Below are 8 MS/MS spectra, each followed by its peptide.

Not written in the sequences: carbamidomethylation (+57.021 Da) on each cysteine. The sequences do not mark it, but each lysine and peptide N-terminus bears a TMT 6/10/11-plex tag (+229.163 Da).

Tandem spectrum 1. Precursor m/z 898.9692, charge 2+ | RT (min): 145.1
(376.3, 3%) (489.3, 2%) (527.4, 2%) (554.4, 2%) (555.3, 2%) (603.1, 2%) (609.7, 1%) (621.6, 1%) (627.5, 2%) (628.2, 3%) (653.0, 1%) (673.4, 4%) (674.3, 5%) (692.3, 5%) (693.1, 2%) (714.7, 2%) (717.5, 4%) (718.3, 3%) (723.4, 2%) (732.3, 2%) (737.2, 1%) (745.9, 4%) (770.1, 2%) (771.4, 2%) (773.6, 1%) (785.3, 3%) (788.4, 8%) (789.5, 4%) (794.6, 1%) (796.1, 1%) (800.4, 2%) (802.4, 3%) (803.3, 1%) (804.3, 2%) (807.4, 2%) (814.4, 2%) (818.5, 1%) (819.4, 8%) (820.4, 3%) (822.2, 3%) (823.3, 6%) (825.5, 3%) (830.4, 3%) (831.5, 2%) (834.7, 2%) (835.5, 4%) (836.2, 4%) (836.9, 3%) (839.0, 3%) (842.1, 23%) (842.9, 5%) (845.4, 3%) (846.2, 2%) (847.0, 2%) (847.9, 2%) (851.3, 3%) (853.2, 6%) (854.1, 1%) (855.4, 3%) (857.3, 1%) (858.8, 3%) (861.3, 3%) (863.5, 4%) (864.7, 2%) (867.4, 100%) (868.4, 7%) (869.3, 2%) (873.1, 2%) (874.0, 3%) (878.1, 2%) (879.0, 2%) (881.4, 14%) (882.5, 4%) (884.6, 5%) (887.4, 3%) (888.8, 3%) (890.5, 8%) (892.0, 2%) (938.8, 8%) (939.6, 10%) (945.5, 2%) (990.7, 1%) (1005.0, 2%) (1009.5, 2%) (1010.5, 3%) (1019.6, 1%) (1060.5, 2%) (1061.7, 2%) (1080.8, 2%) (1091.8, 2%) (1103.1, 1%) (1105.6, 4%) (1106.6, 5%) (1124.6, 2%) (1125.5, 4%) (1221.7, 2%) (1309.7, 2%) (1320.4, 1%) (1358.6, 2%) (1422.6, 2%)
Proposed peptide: SLM[+15.9949]DSDDDALLK
Conf.: high
Fragment ions: {"y1": 376.3, "y2": 489.3, "y4": 673.4, "b4-H2O": 674.3, "b4": 692.3, "b4 M+1": 693.1, "y5": 788.4, "y5 M+1": 789.5, "b7": 1009.5, "y8": 1105.6, "b8": 1124.6}

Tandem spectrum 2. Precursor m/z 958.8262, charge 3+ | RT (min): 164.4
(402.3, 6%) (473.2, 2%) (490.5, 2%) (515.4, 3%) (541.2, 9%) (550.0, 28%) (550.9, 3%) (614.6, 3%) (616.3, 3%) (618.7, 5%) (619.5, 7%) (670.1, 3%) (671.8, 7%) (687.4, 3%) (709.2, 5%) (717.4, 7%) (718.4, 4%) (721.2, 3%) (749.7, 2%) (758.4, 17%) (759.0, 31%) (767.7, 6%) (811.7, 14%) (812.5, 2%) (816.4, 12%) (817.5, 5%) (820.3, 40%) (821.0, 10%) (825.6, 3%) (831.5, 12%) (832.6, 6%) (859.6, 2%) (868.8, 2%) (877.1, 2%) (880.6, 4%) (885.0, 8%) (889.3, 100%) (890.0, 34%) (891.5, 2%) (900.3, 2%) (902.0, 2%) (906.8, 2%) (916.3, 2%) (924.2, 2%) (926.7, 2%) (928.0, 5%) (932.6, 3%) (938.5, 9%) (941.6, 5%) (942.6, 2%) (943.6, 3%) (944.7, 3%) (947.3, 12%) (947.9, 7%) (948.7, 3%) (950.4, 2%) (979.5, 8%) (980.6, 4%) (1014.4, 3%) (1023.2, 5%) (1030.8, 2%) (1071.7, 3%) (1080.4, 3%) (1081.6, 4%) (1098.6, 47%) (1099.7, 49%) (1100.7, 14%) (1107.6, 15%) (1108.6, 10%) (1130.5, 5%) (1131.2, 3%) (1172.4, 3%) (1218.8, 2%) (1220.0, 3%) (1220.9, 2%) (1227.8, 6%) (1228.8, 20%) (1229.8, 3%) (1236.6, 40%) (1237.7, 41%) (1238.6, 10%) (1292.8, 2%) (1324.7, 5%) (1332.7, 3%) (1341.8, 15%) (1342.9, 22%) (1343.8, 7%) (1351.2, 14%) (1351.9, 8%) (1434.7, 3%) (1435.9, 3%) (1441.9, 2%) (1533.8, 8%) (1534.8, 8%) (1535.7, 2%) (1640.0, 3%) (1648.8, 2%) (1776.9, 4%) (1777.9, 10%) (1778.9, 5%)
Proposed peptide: TNEIEYQEPTVNEPGLNTTLQVR
Conf.: very high
Fragment ions: {"y3": 402.3, "y4": 515.4, "y10^2": 550.0, "y11^2": 614.6, "y5": 616.3, "b4": 687.4, "y6": 717.4, "y6 M+1": 718.4, "b11-H2O^2": 758.4, "b5": 816.4, "b5 M+1": 817.5, "y15^2": 820.3, "y7": 831.5, "y7 M+1": 832.6, "b13^2": 889.3, "y8": 944.7, "y17^2": 948.7, "b6": 979.5, "b6 M+1": 980.6, "y10-NH3": 1081.6, "y10": 1098.6, "b7": 1107.6, "b7 M+1": 1108.6, "y11": 1227.8, "b8": 1236.6, "y12-NH3": 1324.7, "y12 or b22-H2O^2": 1341.8, "b10": 1434.7, "b10 M+1": 1435.9, "b11": 1533.8, "b11 M+1": 1534.8, "b13": 1776.9}

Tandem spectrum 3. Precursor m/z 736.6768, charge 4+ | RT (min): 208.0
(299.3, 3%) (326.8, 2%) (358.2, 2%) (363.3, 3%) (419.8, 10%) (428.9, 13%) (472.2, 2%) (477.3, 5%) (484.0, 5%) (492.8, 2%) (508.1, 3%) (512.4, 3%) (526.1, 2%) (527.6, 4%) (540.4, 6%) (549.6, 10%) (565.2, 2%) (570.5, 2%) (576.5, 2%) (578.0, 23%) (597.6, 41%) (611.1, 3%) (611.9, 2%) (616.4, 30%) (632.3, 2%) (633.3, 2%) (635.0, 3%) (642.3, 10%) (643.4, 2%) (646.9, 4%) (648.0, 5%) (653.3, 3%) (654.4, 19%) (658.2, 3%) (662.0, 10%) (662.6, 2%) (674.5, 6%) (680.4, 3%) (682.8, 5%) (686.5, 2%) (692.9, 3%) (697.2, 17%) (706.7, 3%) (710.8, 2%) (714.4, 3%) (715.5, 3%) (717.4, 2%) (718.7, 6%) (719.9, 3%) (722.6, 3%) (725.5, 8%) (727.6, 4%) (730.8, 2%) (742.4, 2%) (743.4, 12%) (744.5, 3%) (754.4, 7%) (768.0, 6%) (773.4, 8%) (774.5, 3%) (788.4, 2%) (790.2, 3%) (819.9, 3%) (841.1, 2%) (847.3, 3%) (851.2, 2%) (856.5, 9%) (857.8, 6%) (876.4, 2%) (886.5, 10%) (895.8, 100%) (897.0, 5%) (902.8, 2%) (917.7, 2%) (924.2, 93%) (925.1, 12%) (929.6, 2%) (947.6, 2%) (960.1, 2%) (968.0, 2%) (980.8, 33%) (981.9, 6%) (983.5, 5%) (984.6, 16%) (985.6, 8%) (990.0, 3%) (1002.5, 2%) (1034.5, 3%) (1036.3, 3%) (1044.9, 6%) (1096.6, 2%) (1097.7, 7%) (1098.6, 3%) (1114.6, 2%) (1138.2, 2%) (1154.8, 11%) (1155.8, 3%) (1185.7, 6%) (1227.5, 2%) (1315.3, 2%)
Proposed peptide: ALLDTLQLGPDALTVHLTHEVTK
Conf.: very high
Fragment ions: {"b6^2": 428.9, "y2": 477.3, "b8^2": 549.6, "b9^2": 578.0, "y14^3 or y8^2": 597.6, "y15^3": 616.4, "b4": 642.3, "b4 M+1": 643.4, "y16^3": 654.4, "y10^2 or y17^3": 697.2, "b5-H2O": 725.5, "b5": 743.4, "b5 M+1": 744.5, "b6": 856.5, "y14-H2O^2": 886.5, "y14^2": 895.8, "y15^2": 924.2, "y16^2": 980.8, "b7": 984.6, "b7 M+1": 985.6, "b8": 1097.7, "b8 M+1": 1098.6, "b9": 1154.8, "b9 M+1": 1155.8}

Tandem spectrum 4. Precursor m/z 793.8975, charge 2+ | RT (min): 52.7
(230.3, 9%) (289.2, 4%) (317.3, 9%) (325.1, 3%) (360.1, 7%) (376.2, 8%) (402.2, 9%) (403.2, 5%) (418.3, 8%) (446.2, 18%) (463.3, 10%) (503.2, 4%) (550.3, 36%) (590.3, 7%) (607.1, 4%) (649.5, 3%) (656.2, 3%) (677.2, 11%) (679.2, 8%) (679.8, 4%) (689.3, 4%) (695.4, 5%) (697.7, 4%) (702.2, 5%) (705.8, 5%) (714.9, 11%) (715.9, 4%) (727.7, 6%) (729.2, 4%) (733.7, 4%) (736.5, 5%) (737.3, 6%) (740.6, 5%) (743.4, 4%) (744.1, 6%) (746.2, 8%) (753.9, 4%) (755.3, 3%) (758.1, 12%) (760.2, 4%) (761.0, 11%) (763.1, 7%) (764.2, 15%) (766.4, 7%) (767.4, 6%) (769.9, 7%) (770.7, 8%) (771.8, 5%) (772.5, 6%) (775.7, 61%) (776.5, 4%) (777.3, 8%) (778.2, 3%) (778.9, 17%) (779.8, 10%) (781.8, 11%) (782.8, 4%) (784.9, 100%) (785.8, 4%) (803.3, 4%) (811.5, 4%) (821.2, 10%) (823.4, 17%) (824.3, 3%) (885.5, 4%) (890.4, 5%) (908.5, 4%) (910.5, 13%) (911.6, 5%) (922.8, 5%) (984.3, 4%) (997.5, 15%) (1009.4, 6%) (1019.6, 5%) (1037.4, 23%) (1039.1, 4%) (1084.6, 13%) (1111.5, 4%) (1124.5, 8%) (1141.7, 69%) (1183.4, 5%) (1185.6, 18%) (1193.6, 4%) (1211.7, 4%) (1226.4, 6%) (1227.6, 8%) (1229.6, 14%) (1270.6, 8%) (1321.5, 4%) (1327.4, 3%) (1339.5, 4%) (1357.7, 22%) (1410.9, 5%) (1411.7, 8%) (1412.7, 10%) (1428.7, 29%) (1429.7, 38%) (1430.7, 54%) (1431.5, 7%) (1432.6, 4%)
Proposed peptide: SEGSSSGSESSK
Conf.: very high
Fragment ions: {"a1": 289.2, "b1": 317.3, "y1": 376.2, "a2": 418.3, "b2": 446.2, "y2": 463.3, "b3": 503.2, "y3": 550.3, "b4": 590.3, "b5": 677.2, "y4": 679.2, "b6-H2O": 746.2, "b6": 764.2, "y5": 766.4, "prec-H2O^2": 784.9, "b7-H2O": 803.3, "b7": 821.2, "y6": 823.4, "y6 M+1": 824.3, "b8-H2O": 890.4, "b8": 908.5, "y7": 910.5, "y7 M+1": 911.6, "y8": 997.5, "b9": 1037.4, "y9": 1084.6, "b10": 1124.5, "y10": 1141.7, "b11-H2O": 1193.6, "b11": 1211.7, "y11": 1270.6}

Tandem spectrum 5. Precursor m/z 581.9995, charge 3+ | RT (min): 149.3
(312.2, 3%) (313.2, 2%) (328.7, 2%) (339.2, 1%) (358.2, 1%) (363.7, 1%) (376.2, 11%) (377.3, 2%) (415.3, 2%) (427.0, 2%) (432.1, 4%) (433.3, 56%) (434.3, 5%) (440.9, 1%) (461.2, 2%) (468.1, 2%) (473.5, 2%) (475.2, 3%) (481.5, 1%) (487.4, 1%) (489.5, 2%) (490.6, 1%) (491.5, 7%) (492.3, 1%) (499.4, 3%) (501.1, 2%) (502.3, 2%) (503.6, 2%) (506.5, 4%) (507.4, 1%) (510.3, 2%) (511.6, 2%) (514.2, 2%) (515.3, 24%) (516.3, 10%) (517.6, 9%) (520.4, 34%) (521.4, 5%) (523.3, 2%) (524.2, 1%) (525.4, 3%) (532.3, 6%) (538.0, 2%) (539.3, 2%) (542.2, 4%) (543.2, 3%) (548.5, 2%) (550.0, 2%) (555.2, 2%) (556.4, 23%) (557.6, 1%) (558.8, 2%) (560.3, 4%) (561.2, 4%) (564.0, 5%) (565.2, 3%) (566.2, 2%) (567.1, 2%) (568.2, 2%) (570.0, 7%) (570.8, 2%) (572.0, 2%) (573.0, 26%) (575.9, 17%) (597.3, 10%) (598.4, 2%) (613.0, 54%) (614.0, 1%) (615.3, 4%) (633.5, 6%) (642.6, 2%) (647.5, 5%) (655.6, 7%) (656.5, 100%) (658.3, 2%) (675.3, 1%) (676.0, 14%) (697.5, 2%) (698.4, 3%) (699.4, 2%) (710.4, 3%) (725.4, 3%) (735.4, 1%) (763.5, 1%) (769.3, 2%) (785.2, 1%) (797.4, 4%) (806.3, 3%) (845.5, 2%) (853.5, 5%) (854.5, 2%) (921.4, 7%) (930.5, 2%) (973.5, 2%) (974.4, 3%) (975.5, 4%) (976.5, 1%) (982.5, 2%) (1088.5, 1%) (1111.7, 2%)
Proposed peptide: DAVPLQEELSGK
Conf.: very high
Fragment ions: {"y1": 376.2, "y1 M+1": 377.3, "y2": 433.3, "y2 M+1": 434.3, "b3": 515.3, "b3 M+1": 516.3, "y3": 520.4, "y3 M+1": 521.4, "b8^2": 556.4, "prec-H2O^3": 575.9, "b9^2": 613.0, "y4": 633.5, "b10^2": 656.5, "b11-H2O^2": 676.0, "a5": 697.5, "b5": 725.4, "b6": 853.5, "b6 M+1": 854.5, "b8": 1111.7}

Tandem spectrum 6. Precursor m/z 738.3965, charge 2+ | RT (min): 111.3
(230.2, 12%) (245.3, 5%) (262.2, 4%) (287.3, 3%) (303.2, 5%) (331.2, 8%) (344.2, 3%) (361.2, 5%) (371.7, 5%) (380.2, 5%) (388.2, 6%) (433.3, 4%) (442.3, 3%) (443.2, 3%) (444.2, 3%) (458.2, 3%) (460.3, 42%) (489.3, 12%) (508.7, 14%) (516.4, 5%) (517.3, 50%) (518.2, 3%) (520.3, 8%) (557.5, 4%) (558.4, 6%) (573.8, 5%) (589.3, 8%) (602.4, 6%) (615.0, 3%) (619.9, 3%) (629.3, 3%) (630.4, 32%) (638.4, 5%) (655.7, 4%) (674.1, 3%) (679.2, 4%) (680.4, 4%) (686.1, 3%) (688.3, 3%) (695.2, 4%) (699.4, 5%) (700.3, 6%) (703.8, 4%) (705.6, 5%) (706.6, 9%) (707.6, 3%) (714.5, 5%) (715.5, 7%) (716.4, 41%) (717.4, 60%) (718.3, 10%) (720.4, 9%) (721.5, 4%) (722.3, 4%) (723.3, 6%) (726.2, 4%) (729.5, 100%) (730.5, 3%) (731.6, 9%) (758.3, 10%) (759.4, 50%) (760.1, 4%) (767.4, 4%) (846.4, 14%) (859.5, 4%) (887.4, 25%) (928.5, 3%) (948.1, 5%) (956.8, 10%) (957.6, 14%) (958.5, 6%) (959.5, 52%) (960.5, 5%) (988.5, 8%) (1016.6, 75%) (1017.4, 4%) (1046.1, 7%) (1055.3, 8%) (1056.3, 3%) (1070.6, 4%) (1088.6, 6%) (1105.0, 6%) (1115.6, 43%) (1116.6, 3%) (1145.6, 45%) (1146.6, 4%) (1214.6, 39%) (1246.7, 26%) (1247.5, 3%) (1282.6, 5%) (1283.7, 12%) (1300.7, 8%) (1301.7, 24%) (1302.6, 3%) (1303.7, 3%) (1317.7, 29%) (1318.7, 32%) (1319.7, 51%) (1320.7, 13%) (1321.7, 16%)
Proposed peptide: TGELEQEVVSR
Conf.: very high
Fragment ions: {"y2": 262.2, "a1": 303.2, "b1": 331.2, "y3-NH3": 344.2, "y3": 361.2, "b2": 388.2, "y4-H2O": 442.3, "y4": 460.3, "a3": 489.3, "b3": 517.3, "b3 M+1": 518.2, "y5": 589.3, "a4": 602.4, "b4": 630.4, "y6-H2O": 699.4, "y6-NH3": 700.3, "y6": 717.4, "y6 M+1": 718.3, "prec-H2O^2": 729.5, "b5": 759.4, "y7": 846.4, "a6": 859.5, "b6": 887.4, "y8": 959.5, "y8 M+1": 960.5, "a7": 988.5, "b7": 1016.6, "b7 M+1": 1017.4, "y9-H2O": 1070.6, "y9": 1088.6, "b8": 1115.6, "b8 M+1": 1116.6, "y10": 1145.6, "y10 M+1": 1146.6, "b9": 1214.6, "b10-H2O": 1283.7, "b10": 1301.7, "b10 M+1": 1302.6}

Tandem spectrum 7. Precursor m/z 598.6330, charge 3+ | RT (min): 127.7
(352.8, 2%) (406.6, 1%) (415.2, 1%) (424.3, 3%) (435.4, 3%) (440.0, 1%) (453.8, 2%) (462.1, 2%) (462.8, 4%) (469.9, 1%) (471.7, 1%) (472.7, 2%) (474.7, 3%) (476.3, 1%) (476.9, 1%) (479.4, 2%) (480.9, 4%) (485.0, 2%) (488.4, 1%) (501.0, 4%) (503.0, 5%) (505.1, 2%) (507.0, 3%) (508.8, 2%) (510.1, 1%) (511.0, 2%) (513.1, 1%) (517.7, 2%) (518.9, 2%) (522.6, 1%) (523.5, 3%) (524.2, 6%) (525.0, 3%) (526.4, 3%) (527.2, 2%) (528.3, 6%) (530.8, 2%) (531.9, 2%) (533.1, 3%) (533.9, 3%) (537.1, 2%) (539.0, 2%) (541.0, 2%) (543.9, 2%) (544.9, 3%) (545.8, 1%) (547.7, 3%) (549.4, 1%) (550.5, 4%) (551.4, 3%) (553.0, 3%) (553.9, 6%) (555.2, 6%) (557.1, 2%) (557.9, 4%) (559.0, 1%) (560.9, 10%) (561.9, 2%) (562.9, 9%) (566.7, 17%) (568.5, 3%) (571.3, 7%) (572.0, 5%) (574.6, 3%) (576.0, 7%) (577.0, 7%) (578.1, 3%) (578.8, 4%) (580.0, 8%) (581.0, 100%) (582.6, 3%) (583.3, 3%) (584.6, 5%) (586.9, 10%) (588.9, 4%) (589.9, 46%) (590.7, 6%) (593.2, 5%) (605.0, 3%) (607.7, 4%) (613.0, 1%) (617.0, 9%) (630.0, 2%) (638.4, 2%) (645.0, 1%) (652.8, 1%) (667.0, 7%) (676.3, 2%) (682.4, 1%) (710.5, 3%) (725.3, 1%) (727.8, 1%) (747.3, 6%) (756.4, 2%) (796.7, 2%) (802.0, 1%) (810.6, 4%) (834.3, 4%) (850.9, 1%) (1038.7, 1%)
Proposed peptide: ETNLCLSADVSEAR
Conf.: high
Fragment ions: {"y4": 462.1, "y5": 560.9, "y5 M+1": 561.9, "b9^2": 617.0, "y6": 676.3, "y7": 747.3, "y8": 834.3}

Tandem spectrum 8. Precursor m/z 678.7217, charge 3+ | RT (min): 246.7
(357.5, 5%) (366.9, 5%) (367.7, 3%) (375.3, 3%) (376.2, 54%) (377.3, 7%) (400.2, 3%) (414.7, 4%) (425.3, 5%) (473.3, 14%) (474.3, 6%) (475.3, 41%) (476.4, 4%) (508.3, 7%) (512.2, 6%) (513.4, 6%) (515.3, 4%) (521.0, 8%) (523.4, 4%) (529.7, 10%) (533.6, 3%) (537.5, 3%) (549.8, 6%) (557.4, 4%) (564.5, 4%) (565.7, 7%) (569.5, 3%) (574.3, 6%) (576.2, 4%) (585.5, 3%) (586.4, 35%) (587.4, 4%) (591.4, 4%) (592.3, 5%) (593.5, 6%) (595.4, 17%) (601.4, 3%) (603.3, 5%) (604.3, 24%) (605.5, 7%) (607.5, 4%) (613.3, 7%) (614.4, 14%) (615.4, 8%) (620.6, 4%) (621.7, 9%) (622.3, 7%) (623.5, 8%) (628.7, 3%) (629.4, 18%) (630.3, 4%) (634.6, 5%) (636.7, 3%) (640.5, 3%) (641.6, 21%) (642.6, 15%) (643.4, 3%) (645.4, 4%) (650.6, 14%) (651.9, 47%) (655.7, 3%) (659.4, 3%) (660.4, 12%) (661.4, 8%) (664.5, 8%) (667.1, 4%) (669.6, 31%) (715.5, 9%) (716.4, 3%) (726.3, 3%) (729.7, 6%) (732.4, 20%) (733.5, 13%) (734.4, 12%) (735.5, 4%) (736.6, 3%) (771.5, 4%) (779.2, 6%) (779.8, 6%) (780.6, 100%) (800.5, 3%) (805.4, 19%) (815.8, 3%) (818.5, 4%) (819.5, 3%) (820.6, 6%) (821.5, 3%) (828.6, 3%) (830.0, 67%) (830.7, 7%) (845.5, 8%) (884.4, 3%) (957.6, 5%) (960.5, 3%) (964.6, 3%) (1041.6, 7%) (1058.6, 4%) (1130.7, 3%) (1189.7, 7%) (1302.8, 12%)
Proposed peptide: SLDGLLETMIQEVK
Conf.: very high
Fragment ions: {"y1": 376.2, "y1 M+1": 377.3, "y2": 475.3, "y2 M+1": 476.4, "b8^2": 529.7, "b9-H2O^2 or y3-H2O": 586.4, "b9^2": 595.4, "y3": 604.3, "y3 M+1": 605.5, "b10^2": 651.9, "y9^2": 660.4, "y4": 732.4, "b12^2": 780.6, "b13^2": 830.0, "y5": 845.5, "b7": 957.6, "b8": 1058.6, "b9": 1189.7, "b10": 1302.8}

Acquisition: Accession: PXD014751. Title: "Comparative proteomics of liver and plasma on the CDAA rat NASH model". Taxon: Rattus norvegicus. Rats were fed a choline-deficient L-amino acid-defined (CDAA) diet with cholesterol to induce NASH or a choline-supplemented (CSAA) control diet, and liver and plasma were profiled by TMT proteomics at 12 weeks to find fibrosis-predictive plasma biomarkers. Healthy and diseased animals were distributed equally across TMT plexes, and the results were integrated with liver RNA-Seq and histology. Liver homogenised, or plasma depleted of six abundant proteins; SDS denaturation, TCEP/iodoacetamide, acetone precipitation, trypsin/LysC digest, TMT labelling, high-pH reversed-phase fractionation into 8 fractions; nanoLC C18 75 cm, Orbitrap Fusion Lumos SPS-MS3. Experimental condition: strain: Han Wistar (RjHan:WI); time: 12 weeks on diet; diet: CDAA and CSAA animals mixed in one TMT plex. Proteolysis: trypsin. Instrument and fragmentation method: Orbitrap Fusion Lumos, CID. Expect fragment mass errors of up to 0.5 m/z.